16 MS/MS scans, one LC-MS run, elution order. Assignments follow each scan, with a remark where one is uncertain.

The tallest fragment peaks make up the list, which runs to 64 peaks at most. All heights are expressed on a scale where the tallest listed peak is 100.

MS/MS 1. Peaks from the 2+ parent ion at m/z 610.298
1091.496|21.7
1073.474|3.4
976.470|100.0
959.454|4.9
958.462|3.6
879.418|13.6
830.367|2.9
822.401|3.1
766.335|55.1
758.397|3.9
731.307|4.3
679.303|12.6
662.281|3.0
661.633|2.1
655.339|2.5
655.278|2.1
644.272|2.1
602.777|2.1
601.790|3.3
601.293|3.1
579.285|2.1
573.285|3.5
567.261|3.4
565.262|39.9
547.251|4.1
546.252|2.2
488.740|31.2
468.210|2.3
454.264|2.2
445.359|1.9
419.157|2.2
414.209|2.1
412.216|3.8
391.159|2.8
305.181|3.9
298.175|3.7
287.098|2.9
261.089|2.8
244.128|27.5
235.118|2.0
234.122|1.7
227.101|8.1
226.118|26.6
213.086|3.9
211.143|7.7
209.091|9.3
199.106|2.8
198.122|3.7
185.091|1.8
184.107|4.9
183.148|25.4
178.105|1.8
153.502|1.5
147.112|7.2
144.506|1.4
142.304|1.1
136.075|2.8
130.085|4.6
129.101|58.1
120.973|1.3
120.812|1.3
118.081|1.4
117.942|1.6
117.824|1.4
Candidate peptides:
#1 KDPISNPM[Dioxidation]GTK (confidence 90%)
Modifications: dioxidation on M8
Calculated monoisotopic mass: 1218.5914 Da
Precursor neutral mass: 1218.581 Da
Assignments: {"y_1-H2O": 129.10, "y_1-NH3": 130.09, "y_1": 147.11, "internal PI-CO": 183.15, "internal DP-CO": 185.09, "internal PI": 211.14, "internal DP": 213.09, "b_2-H2O": 226.12, "b_2-NH3": 227.10, "b_2": 244.13, "internal PM[Dioxidation]": 261.09, "internal PIS": 298.18, "y_3": 305.18, "internal PISN": 412.22, "internal PM[Dioxidation]GT": 419.16, "b_4": 454.26, "y_4": 468.21, "y_9 2+": 488.74, "y_10 2+": 546.25, "y_5-H2O": 547.25, "y_5": 565.26, "precursor-H2O 2+": 601.29, "precursor-NH3 2+": 601.79, "b_6": 655.34, "y_6-NH3": 662.28, "y_6": 679.30, "y_7": 766.34, "y_8": 879.42, "y_9-H2O": 958.46, "y_9-NH3": 959.45, "y_9": 976.47, "y_10": 1091.50}

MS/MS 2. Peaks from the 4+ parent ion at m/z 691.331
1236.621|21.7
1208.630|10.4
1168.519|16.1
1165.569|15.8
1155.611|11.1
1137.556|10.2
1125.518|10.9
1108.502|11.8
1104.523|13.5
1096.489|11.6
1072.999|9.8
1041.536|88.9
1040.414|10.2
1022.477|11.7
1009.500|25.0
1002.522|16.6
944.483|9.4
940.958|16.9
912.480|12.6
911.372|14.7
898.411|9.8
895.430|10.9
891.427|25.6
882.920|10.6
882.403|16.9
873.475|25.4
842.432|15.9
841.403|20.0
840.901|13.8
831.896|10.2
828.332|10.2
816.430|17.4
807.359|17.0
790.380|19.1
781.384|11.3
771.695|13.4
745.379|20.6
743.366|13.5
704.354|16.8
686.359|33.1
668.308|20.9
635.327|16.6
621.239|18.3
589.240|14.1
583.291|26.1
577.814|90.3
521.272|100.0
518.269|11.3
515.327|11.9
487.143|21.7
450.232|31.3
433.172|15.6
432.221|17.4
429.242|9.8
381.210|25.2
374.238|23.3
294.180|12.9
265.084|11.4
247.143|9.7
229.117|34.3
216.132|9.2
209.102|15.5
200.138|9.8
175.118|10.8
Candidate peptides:
#1 GTKYPATM[Dioxidation]VTTGDHDDRVVPAHSFK (confidence 90%)
Modifications: dioxidation on M8
Calculated monoisotopic mass: 2761.3130 Da
Precursor neutral mass: 2761.295 Da
Assignments: {"y_2": 294.18, "y_3": 381.21, "b_4-H2O": 432.22, "internal PATM[Dioxidation]": 433.17, "b_4": 450.23, "y_4": 518.27, "y_6": 686.36, "y_12 2+": 704.35, "y_21 3+": 771.70, "y_14 2+": 790.38, "y_15-H2O 2+": 831.90, "y_15 2+": 840.90, "y_15 2+ isotope": 841.40, "b_8": 882.40, "y_16-NH3 2+": 882.92, "y_16 2+": 891.43, "y_17 2+": 940.96, "y_18 2+": 1022.48, "y_19 2+": 1073.00, "y_10": 1155.61}

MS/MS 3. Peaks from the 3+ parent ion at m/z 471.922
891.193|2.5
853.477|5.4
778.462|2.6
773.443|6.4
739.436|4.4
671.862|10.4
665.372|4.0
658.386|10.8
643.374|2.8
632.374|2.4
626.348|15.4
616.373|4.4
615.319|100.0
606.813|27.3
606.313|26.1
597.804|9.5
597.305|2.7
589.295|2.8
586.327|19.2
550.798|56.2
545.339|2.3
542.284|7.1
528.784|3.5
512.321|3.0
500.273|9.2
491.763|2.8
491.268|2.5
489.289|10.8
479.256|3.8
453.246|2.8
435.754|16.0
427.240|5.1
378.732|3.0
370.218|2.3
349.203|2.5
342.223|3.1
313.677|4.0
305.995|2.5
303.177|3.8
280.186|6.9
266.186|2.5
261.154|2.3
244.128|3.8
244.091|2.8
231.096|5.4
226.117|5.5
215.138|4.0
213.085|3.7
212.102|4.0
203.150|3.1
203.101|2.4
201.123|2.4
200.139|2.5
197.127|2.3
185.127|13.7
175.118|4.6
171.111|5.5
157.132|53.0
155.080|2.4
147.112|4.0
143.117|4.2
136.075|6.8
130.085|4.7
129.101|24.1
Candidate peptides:
#1 ALETENLHFR[Dimethyl]R (confidence 80%)
#2 ALETENLHFRR[Dimethyl] (confidence 5%)
Precursor neutral mass: 1412.744 Da
Assignments under the best match: {"a_2": 157.13, "y_1": 175.12, "b_2": 185.13, "internal ET-CO": 203.10, "internal ET-H2O": 213.09, "internal ET": 231.10, "internal EN": 244.09, "y_4-NH3 2+": 313.68, "y_2-NH3": 342.22, "y_5-NH3 2+": 370.22, "y_5 2+": 378.73, "y_6-NH3 2+": 427.24, "y_6 2+": 435.75, "y_3-NH3": 489.29, "y_7-H2O 2+": 491.27, "y_7-NH3 2+": 491.76, "y_7 2+": 500.27, "y_8-NH3 2+": 542.28, "y_8 2+": 550.80, "y_9-H2O 2+": 606.31, "y_9-H2O 2+ isotope": 606.81, "y_9 2+": 615.32, "y_4-NH3": 626.35, "y_4": 643.37, "y_10 2+": 671.86, "y_5-NH3": 739.44, "y_6-NH3": 853.48}

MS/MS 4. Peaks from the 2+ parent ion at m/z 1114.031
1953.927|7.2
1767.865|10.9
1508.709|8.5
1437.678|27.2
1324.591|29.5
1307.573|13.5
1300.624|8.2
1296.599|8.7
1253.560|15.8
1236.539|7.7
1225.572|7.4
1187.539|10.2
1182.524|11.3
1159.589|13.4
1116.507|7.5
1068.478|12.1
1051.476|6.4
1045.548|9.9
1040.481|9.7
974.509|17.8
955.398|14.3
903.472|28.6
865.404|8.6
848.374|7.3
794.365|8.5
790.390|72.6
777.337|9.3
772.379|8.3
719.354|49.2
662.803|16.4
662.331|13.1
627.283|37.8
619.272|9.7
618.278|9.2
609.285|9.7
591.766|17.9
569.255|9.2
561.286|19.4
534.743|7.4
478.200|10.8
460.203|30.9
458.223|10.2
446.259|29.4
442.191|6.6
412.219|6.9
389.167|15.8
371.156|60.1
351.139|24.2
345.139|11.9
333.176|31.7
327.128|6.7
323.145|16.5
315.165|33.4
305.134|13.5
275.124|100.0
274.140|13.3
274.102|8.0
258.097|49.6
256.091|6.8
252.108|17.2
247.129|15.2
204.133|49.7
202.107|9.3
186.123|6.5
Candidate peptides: no peptide assigned
Precursor neutral mass: 2226.047 Da

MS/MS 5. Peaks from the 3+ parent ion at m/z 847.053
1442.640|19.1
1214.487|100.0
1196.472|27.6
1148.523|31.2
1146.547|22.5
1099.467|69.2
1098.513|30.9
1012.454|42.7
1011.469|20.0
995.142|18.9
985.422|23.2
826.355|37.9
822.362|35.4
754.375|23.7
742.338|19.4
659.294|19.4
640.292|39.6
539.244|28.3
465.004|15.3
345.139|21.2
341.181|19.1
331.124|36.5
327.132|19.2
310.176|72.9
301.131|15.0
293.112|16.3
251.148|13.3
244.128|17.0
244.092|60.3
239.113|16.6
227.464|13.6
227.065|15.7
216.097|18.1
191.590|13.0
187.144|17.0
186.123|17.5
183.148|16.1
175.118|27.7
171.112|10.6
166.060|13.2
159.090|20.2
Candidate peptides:
#1 DQTGKEYYIVKN[Deamidated]SWGETNDYK (confidence 90%)
Modifications: deamidation on N12
Calculated monoisotopic mass: 2538.1551 Da
Precursor neutral mass: 2538.137 Da
Assignments: {"immonium W": 159.09, "internal GK": 186.12, "a_2": 216.10, "b_2-NH3": 227.07, "b_2": 244.09, "internal KN[Deamidated]": 244.13, "internal EY": 293.11, "y_2": 310.18, "b_3-H2O": 327.13, "internal TND": 331.12, "b_3": 345.14, "y_4": 539.24, "y_5": 640.29, "b_6": 659.29, "b_7": 822.36, "y_7": 826.36, "b_8": 985.42, "b_9": 1098.51, "y_9": 1099.47, "y_10-H2O": 1196.47, "y_10": 1214.49}

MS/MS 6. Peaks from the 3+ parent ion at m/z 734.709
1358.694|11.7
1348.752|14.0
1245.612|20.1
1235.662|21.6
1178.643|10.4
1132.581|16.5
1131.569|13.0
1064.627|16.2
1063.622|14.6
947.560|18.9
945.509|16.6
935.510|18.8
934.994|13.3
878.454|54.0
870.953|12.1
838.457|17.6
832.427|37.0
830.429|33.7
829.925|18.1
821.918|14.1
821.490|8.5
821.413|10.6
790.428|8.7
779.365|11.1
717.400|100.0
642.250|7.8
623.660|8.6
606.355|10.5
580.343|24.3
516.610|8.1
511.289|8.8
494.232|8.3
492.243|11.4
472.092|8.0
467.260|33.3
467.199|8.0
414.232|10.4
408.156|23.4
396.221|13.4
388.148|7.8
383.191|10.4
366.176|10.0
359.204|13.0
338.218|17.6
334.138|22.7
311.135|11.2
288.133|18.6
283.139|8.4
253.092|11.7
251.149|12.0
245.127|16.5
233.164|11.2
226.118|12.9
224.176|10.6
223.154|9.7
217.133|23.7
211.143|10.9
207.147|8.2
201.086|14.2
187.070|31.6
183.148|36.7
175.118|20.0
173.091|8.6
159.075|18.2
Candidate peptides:
#1 GEFLPFM[Dioxidation]IGDKNYELLKR (confidence 65%)
#2 GEFIPFM[Dioxidation]IGDKNYELLKR (confidence 25%)
Precursor neutral mass: 2201.105 Da
Assignments under the best match: {"a_2": 159.08, "y_1": 175.12, "b_2": 187.07, "b_3": 334.14, "internal PFM[Dioxidation]": 408.16, "internal IGDK": 414.23, "y_13-NH3 2+": 821.41, "y_6": 821.49, "y_13-NH3 2+ isotope": 821.92, "y_13 2+": 829.93, "y_13 2+ isotope": 830.43, "y_14 2+": 878.45, "y_15 2+": 934.99, "y_8": 1063.62, "y_8 isotope": 1064.63, "y_9": 1178.64, "y_10": 1235.66, "y_11": 1348.75}

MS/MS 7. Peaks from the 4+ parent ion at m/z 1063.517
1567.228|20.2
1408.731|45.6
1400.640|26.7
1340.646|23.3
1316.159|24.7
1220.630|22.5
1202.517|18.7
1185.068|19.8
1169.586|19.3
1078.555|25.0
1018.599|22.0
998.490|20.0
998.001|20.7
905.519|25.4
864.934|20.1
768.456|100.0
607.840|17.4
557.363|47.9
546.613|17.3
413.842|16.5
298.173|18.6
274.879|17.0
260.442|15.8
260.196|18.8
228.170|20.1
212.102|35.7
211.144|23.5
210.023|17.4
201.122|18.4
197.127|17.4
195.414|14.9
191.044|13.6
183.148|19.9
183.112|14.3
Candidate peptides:
#1 KVTISYDNSVTREYAIGNLEDYM[Oxidation]YGADFLHPNPSLLK with an M+1 precursor (confidence 55%)
Precursor neutral mass: 4250.039 Da (M+1 peak)
Assignments: {"internal VT-H2O": 183.11, "internal VT": 201.12, "b_2-NH3": 211.14, "internal PN": 212.10, "b_2": 228.17, "y_2": 260.20, "internal PSL": 298.17, "y_5": 557.36, "y_7": 768.46, "y_8": 905.52, "y_9": 1018.60}

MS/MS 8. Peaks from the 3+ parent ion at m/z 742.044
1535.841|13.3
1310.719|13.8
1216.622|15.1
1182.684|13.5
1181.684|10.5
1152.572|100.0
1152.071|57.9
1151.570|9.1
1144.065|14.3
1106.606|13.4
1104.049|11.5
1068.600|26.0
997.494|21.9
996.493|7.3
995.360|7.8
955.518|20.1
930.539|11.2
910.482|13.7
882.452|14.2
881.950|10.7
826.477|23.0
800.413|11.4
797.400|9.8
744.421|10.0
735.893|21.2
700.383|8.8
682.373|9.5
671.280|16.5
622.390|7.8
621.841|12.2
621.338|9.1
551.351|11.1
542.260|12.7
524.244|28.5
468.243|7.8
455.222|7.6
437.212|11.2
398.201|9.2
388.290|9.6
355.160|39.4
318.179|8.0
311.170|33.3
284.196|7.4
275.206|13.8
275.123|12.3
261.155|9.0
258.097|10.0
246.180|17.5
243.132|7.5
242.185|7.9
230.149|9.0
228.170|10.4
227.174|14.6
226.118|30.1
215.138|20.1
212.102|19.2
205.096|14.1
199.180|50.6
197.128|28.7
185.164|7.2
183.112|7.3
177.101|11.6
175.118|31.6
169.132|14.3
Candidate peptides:
#1 [Delta:H(2)C(2)]-IGNSGSM[Oxidation]PQEIIEGFAYLKK (confidence 90%)
Modifications: an acetaldehyde adduct on the N-terminus and oxidation on M7
Calculated monoisotopic mass: 2223.1246 Da
Precursor neutral mass: 2223.110 Da
Assignments: {"a_2": 169.13, "b_2": 197.13, "y_2": 275.21, "b_3": 311.17, "internal PQE": 355.16, "y_3": 388.29, "b_4": 398.20, "b_5-H2O": 437.21, "b_5": 455.22, "internal PQEI": 468.24, "b_6-H2O": 524.24, "b_6": 542.26, "y_4": 551.35, "y_5": 622.39, "b_7-H2O": 671.28, "y_7": 826.48, "y_8": 955.52, "y_9": 1068.60, "y_10": 1181.68, "y_10 isotope": 1182.68, "y_11": 1310.72, "y_13": 1535.84}

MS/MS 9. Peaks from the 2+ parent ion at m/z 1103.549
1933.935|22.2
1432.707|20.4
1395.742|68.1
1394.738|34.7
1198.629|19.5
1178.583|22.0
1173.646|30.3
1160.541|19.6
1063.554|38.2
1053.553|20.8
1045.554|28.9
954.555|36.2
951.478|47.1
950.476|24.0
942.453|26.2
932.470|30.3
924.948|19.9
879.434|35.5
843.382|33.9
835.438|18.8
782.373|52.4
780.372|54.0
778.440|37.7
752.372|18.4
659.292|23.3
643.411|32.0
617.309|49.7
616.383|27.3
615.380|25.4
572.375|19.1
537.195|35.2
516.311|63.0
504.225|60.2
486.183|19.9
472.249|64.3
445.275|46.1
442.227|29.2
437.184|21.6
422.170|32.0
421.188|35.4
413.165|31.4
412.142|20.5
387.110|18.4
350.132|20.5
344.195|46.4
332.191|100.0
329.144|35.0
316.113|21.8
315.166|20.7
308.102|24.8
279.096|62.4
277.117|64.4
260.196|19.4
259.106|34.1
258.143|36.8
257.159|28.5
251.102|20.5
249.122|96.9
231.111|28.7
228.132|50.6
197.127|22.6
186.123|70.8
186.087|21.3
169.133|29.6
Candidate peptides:
#1 EFYDAGKPVFC[Carbamidomethyl]IYVAIGQK with an M+1 precursor (confidence 90%)
Modifications: carbamidomethylation on C11
Calculated monoisotopic mass: 2204.0976 Da
Precursor neutral mass: 2205.083 Da (M+1 peak)
Assignments: {"a_2": 249.12, "y_2-H2O": 257.16, "y_2-NH3": 258.14, "b_2-H2O": 259.11, "b_2": 277.12, "y_3-NH3": 315.17, "y_3": 332.19, "internal PVF": 344.20, "internal YDA": 350.13, "internal FC[Carbamidomethyl]I": 421.19, "b_3-H2O": 422.17, "internal C[Carbamidomethyl]IY": 437.18, "y_4": 445.28, "internal PVFC[Carbamidomethyl]": 504.23, "y_5": 516.31, "b_4-H2O": 537.20, "y_6": 615.38, "y_6 isotope": 616.38, "internal PVFC[Carbamidomethyl]I": 617.31, "y_7": 778.44, "internal PVFC[Carbamidomethyl]IY": 780.37, "y_10": 1198.63, "y_12": 1394.74, "y_12 isotope": 1395.74}

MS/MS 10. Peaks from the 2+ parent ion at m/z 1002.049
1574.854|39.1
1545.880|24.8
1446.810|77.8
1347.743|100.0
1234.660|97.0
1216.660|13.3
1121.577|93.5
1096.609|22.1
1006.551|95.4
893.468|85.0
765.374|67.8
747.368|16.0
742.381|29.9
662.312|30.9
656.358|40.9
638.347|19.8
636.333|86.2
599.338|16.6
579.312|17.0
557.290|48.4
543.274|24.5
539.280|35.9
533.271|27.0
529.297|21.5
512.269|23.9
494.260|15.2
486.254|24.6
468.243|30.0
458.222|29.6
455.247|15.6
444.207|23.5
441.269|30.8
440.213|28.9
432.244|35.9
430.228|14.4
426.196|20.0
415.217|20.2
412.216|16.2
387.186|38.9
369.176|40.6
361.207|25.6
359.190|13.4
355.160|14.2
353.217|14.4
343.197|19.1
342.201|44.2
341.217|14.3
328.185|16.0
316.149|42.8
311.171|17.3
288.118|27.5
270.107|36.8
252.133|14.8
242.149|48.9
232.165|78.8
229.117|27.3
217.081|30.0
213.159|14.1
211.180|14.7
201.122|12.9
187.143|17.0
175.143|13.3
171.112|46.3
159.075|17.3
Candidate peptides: no peptide assigned
Precursor neutral mass: 2002.083 Da

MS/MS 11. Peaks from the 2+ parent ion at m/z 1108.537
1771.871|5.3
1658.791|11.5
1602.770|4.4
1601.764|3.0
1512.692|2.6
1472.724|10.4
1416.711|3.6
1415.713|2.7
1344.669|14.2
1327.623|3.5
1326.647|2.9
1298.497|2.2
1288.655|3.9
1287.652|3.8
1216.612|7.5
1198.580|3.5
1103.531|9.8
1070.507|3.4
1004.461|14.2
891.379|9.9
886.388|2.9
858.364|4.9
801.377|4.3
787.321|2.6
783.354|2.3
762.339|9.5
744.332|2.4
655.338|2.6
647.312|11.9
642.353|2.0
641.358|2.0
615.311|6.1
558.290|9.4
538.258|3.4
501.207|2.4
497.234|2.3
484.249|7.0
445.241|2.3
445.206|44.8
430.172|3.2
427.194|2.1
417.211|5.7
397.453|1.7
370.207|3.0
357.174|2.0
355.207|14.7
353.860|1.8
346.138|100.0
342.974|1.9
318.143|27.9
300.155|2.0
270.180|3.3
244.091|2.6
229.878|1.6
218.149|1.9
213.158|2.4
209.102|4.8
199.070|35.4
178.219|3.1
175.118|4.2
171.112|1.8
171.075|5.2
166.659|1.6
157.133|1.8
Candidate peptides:
#1 [Delta:H(2)C(2)]-DGFVLGEGAGALVLEDYEHAK (confidence 90%)
Modifications: an acetaldehyde adduct on the N-terminus
Calculated monoisotopic mass: 2215.0797 Da
Precursor neutral mass: 2215.059 Da
Assignments: {"a_2": 171.08, "internal LG": 171.11, "b_2": 199.07, "internal HA": 209.10, "internal VL": 213.16, "y_2": 218.15, "internal GEG": 244.09, "internal VLG": 270.18, "internal LGE": 300.16, "a_3": 318.14, "b_3": 346.14, "y_3": 355.21, "internal LGEG": 357.17, "a_4": 417.21, "b_4-H2O": 427.19, "internal YEH": 430.17, "b_4": 445.21, "y_4": 484.25, "internal YEHA": 501.21, "b_5": 558.29, "b_6": 615.31, "y_5": 647.31, "y_6-H2O": 744.33, "y_6": 762.34, "b_8": 801.38, "y_7": 891.38, "y_8": 1004.46, "y_9": 1103.53, "y_10": 1216.61, "y_11": 1287.65, "y_11 isotope": 1288.66, "y_12": 1344.67, "y_13": 1415.71, "y_13 isotope": 1416.71, "y_14": 1472.72, "y_15": 1601.76, "y_15 isotope": 1602.77, "y_16": 1658.79, "y_17": 1771.87}

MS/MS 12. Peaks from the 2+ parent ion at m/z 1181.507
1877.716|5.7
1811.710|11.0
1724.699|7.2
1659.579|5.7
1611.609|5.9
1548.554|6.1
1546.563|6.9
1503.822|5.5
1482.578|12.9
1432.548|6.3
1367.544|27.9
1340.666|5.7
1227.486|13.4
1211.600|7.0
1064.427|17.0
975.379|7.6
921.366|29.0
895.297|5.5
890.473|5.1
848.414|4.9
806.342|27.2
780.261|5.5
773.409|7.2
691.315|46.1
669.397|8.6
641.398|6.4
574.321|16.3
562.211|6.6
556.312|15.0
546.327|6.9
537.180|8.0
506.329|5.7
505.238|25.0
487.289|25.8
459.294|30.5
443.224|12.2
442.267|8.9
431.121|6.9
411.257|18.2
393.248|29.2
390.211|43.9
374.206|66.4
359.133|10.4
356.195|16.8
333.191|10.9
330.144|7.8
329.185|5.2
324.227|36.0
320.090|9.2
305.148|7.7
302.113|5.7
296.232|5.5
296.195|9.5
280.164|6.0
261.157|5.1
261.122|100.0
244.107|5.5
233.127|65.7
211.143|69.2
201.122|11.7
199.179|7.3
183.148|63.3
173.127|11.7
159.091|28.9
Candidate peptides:
#1 YPIISIEDGM[Oxidation]YE[Methyl]DDWDGWK (confidence 90%)
Modifications: oxidation on M10 and methylation on E12
Calculated monoisotopic mass: 2361.0147 Da
Precursor neutral mass: 2360.999 Da
Assignments: {"immonium W": 159.09, "internal IS-CO": 173.13, "internal PI-CO": 183.15, "internal IS": 201.12, "internal PI": 211.14, "a_2": 233.13, "internal GW": 244.11, "b_2": 261.12, "internal DW": 302.11, "internal DGM[Oxidation]": 320.09, "internal PII": 324.23, "y_2": 333.19, "b_3-H2O": 356.20, "internal WDG": 359.13, "b_3": 374.21, "y_3": 390.21, "internal PIIS": 411.26, "a_4": 459.29, "b_4": 487.29, "y_4": 505.24, "internal YE[Methyl]DD": 537.18, "a_5": 546.33, "b_5-H2O": 556.31, "b_5": 574.32, "b_6-H2O": 669.40, "y_5": 691.32, "y_6": 806.34, "y_7": 921.37, "y_8": 1064.43, "y_9": 1227.49, "y_11-CH4SO": 1367.54, "y_12-CH4SO": 1482.58, "y_12": 1546.56, "y_13-CH4SO": 1611.61, "y_14-CH4SO": 1724.70}

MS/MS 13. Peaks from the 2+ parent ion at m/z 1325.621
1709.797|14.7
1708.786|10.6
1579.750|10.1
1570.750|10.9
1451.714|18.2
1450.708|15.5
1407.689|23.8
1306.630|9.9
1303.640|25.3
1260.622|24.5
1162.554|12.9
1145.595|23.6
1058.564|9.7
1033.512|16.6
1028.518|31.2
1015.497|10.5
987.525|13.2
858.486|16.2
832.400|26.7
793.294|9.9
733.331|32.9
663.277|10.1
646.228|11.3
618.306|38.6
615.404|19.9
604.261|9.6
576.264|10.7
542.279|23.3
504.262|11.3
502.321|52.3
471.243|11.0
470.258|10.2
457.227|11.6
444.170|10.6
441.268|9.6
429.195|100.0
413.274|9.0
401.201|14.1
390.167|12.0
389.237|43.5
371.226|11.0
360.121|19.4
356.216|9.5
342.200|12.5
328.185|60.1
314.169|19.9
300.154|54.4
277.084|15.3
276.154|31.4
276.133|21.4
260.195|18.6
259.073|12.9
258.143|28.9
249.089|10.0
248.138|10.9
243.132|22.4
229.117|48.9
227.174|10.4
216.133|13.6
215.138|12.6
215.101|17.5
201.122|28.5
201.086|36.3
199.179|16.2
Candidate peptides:
#1 VDIIEM[Oxidation]TC[Carbamidomethyl]TYFDSAENEILIEK with an M+1 precursor (confidence 90%)
Modifications: oxidation on M6 and carbamidomethylation on C8
Calculated monoisotopic mass: 2648.2237 Da
Precursor neutral mass: 2649.227 Da (M+1 peak)
Assignments: {"b_2": 215.10, "y_2-H2O": 258.14, "y_2": 276.15, "b_3": 328.19, "internal DII": 342.20, "internal IIE": 356.22, "y_3-H2O": 371.23, "y_3": 389.24, "internal IEM[Oxidation]": 390.17, "a_4": 413.27, "b_4": 441.27, "internal AENE": 444.17, "internal NEIL": 470.26, "internal DIIE": 471.24, "y_4": 502.32, "y_5": 615.40, "y_7": 858.49, "y_8": 987.53, "y_9": 1058.56, "y_10": 1145.60, "y_11": 1260.62, "y_12": 1407.69, "y_13": 1570.75}

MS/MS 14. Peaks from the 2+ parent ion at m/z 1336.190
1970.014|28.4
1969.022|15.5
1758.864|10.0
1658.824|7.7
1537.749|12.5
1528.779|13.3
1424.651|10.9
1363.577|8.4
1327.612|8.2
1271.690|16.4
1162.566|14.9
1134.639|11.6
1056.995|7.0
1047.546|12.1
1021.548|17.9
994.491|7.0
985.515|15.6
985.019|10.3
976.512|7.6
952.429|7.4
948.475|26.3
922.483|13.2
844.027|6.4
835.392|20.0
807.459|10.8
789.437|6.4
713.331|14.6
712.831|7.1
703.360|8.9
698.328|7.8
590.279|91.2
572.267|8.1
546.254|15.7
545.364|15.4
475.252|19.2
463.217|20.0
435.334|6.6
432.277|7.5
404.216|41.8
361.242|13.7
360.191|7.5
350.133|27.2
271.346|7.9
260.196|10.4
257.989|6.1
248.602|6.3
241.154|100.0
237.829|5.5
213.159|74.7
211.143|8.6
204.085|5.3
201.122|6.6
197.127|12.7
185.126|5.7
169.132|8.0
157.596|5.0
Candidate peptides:
#1 [Delta:H(2)C(2)]-TLYADLPLTEGEAHIVDFDLATLK (confidence 90%)
Modifications: an acetaldehyde adduct on the N-terminus
Calculated monoisotopic mass: 2670.3792 Da
Precursor neutral mass: 2670.365 Da
Assignments: {"internal LA": 185.13, "internal LP": 211.14, "a_2": 213.16, "b_2": 241.15, "y_2": 260.20, "internal YAD": 350.13, "y_3": 361.24, "b_3": 404.22, "y_4": 432.28, "internal LYAD": 463.22, "b_4": 475.25, "y_5": 545.36, "b_5-H2O": 572.27, "b_5": 590.28, "b_6": 703.36, "y_7-H2O": 789.44, "y_7": 807.46, "y_8": 922.48, "y_18-NH3 2+": 976.51, "y_18 2+": 985.02, "y_18 2+ isotope": 985.52, "y_9": 1021.55, "y_10": 1134.64, "y_11": 1271.69, "y_14": 1528.78, "b_14": 1537.75, "y_16": 1758.86, "y_18": 1969.02, "y_18 isotope": 1970.01}

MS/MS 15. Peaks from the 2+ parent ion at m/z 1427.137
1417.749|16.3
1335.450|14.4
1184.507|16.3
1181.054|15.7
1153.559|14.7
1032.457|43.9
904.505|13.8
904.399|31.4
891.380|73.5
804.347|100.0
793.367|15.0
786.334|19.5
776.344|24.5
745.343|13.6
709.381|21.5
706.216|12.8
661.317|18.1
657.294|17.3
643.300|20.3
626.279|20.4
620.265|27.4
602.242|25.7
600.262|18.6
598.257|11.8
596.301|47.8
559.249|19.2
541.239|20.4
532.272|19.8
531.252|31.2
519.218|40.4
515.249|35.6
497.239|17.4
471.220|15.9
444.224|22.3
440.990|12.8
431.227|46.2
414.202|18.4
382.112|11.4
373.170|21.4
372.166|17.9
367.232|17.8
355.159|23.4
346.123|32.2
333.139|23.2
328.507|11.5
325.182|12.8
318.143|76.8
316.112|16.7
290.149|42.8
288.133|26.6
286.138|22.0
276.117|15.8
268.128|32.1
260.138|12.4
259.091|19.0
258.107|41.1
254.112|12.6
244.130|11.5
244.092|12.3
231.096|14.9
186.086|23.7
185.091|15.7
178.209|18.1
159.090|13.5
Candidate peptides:
#1 [Delta:H(2)C(2)]-QYITEDQQSTLQEWSVSPSTWGQE (confidence 90%)
Modifications: an acetaldehyde adduct on the N-terminus
Calculated monoisotopic mass: 2852.2777 Da
Precursor neutral mass: 2852.259 Da
Assignments: {"immonium W": 159.09, "internal SP": 185.09, "internal GQ": 186.09, "internal TE": 231.10, "internal DQ": 244.09, "y_2-H2O": 258.11, "y_2-NH3": 259.09, "internal TW-CO": 260.14, "internal PST-H2O": 268.13, "y_2": 276.12, "internal PST": 286.14, "internal TW": 288.13, "a_2": 290.15, "y_3-NH3": 316.11, "b_2": 318.14, "y_3": 333.14, "internal TED": 346.12, "internal WGQ": 372.17, "internal SPST": 373.17, "b_3-NH3": 414.20, "b_3": 431.23, "b_4-NH3": 515.25, "y_4": 519.22, "b_4": 532.27, "y_5": 620.27, "b_5-H2O": 643.30, "internal PSTWGQ": 657.29, "b_5": 661.32, "b_6": 776.34, "y_7-H2O": 786.33, "y_7": 804.35, "y_8": 891.38, "b_7": 904.40, "b_8": 1032.46}

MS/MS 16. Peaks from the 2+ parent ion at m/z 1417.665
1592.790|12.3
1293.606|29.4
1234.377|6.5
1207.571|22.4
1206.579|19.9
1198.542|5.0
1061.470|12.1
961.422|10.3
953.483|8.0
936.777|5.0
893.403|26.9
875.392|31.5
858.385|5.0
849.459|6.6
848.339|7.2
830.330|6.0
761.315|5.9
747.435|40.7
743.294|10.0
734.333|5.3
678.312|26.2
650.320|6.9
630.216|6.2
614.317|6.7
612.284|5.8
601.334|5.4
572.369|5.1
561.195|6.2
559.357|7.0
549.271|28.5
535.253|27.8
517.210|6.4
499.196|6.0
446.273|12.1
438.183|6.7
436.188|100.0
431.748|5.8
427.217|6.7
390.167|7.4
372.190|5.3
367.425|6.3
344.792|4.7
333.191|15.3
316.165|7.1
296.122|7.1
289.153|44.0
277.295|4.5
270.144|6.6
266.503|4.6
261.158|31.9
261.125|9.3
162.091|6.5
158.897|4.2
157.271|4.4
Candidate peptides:
#1 [Delta:H(2)C(2)]-VYM[Oxidation]LENTWYSVISPESC[Carbamidomethyl]SSILWK (confidence 90%)
Modifications: an acetaldehyde adduct on the N-terminus, oxidation on M3 and carbamidomethylation on C17
Calculated monoisotopic mass: 2833.3343 Da
Precursor neutral mass: 2833.315 Da
Assignments: {"internal M[Oxidation]L": 261.13, "a_2": 261.16, "b_2": 289.15, "y_2-NH3": 316.17, "y_2": 333.19, "b_3-CH4SO": 372.19, "internal M[Oxidation]LE": 390.17, "internal ISPE": 427.22, "b_3": 436.19, "y_3": 446.27, "b_4": 549.27, "y_4": 559.36, "internal PESC[Carbamidomethyl]S": 561.20, "b_5-CH4SO": 614.32, "a_5": 650.32, "b_5": 678.31, "b_7-H2O": 875.39, "b_7": 893.40, "b_8-H2O": 1061.47, "y_10": 1206.58, "y_11": 1293.61, "y_14": 1592.79}

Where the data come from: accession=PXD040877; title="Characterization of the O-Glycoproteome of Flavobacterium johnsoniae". The sample was obtained from Flavobacterium johnsoniae UW101. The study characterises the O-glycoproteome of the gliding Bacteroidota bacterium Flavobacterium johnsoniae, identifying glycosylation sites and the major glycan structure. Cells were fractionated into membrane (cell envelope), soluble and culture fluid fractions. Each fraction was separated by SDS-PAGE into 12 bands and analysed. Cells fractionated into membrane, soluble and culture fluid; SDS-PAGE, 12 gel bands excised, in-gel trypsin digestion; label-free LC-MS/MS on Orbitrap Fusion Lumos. The proteins were cleaved with trypsin. Instrument of acquisition: Orbitrap Fusion Lumos.